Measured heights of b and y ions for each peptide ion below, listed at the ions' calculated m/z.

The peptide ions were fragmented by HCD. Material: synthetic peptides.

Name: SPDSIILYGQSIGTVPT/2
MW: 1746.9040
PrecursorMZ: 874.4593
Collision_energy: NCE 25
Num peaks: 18
217.1183 100 y2
300.1190 2 b3
316.1867 5 y3
387.1510 2 b4
500.2351 4 b5
613.3192 10 b6
726.4033 10 b7
802.4305 4 y8
859.4520 2 y9
889.4666 14 b8
946.4880 1 b9
1022.5153 2 y10
1074.5466 5 b10
1161.5786 5 b11
1274.6627 4 b12
1331.6842 4 b13
1432.7318 3 b14
1531.8003 10 b15

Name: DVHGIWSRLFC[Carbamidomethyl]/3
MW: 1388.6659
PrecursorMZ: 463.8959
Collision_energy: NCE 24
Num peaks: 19
179.0485 100 y1
215.1026 1 b2
326.1169 21 y2
352.1616 13 b3
354.6768 14 b6++
398.1928 1 b7++
409.1830 16 b4
434.7104 8 y6++
439.2010 2 y3
476.2434 51 b8++
522.2671 29 b5
532.7855 100 b9++
588.2925 4 y9++
595.3021 10 y4
606.3196 83 b10++
682.3341 41 y5
708.3464 3 b6
868.4134 5 y6
1064.5636 3 b9

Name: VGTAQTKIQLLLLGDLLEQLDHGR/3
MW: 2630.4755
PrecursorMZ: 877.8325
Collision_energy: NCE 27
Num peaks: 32
232.1404 25 y2
369.1993 62 y3
457.2405 12 b5
484.2263 38 y4
520.8086 50 b10++
540.7935 25 y9++
577.3506 75 b11++
597.3104 25 y5
598.3069 12 y10++
626.8177 25 y11++
633.8926 75 b12++
683.3597 38 y12++
686.3832 12 b7
690.4347 25 b13++
725.3689 50 y6
739.9017 12 y13++
776.4589 62 b15++
799.4672 25 b8
833.0009 12 b16++
854.4115 100 y7
927.5258 12 b9
967.4955 75 y8
973.5571 25 y17++
1037.6046 12 y18++
1040.6099 25 b10
1080.5796 25 y9
1088.1284 25 y19++
1153.6940 38 b11
1195.6066 25 y10
1252.6281 100 y11
1266.7780 25 b12
1365.7122 38 y12

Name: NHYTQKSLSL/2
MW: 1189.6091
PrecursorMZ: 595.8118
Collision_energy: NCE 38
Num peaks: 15
110.0706 26 immonium H
132.1019 13 y1
219.1339 31 y2
252.1091 100 b2
332.2180 1 y3
415.1725 32 b3
516.2201 13 b4
538.7904 3 y9++
547.3450 11 y5
644.2787 16 b5
675.4036 2 y6
772.3737 4 b6
776.4512 5 y7
859.4057 3 b7
939.5146 3 y8

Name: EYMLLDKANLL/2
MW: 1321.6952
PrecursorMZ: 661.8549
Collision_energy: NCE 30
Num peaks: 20
132.1019 16 y1
245.1860 21 y2
293.1132 100 b2
359.2289 2 y3
424.1537 43 b3
430.2660 2 y4
537.2377 11 b4
539.7655 2 b9++
558.3610 13 y5
596.3076 2 b10++
650.3218 3 b5
673.3879 48 y6
765.3488 3 b6
786.4720 66 y7
893.4437 1 b7
899.5560 41 y8
964.4808 8 b8
1030.5966 26 y9
1078.5238 23 b9
1191.6078 3 b10

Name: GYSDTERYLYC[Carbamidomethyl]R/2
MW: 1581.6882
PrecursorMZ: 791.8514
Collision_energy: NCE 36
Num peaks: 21
175.1190 65 y1
221.0921 38 b2
308.1241 10 b3
335.1496 19 y2
423.1510 4 b4
465.7343 39 y6++
498.2129 35 y3
524.1987 4 b5
530.2557 8 y7++
580.7795 100 y8++
611.2970 29 y4
638.2930 6 y9++
653.2413 2 b6
681.8090 7 y10++
763.3406 4 y11++
774.3604 67 y5
809.3424 17 b7
972.4058 10 b8
1085.4899 15 b9
1248.5531 13 b10
1408.5837 4 b11

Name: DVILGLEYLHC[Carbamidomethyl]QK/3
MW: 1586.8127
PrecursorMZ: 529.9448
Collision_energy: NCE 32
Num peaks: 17
147.1128 16 y1
215.1026 82 b2
275.1714 2 y2
328.1867 31 b3
424.7078 10 y6++
435.2020 37 y3
489.2291 18 y7++
545.7711 24 y8++
572.2609 59 y4
574.2819 100 y9++
630.8239 86 y10++
685.3450 33 y5
687.3659 35 y11++
848.4083 61 y6
977.4509 47 y7
1090.5350 6 y8
1147.5564 53 y9

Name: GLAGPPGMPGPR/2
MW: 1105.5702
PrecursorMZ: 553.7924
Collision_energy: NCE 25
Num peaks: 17
171.1128 13 b2
242.1499 8 b3
299.1714 10 b4
356.1840 2 y7++
396.2242 3 b5
404.7104 100 y8++
426.2459 15 y4
433.2211 19 y9++
468.7396 14 y10++
525.2817 2 y11++
557.2864 2 y5
614.3079 5 y6
681.3389 5 b8
711.3607 32 y7
808.4134 32 y8
865.4349 23 y9
936.4720 13 y10

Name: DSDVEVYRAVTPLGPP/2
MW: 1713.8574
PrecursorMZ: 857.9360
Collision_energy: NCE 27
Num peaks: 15
213.1234 100 y2
270.1448 34 y3
318.0932 5 b3
417.1616 5 b4
480.2816 52 y5
581.3293 33 y6
645.2726 5 b6
907.5359 7 y9
964.4371 5 b8
1070.5994 10 y10
1134.5426 32 b10
1235.5902 45 b11
1298.7103 8 y12
1445.7271 18 b13
1502.7485 41 b14

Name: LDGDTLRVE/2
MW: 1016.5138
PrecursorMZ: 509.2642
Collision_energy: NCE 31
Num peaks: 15
148.0604 5 y1
229.1183 44 b2
247.1288 4 y2
286.1397 5 b3
386.2034 6 b7++
401.1667 5 b4
403.2299 12 y3
502.2144 1 b5
516.3140 16 y4
617.3617 39 y5
732.3887 10 y6
771.3995 9 b7
789.4101 100 y7
870.4680 2 b8
904.4371 74 y8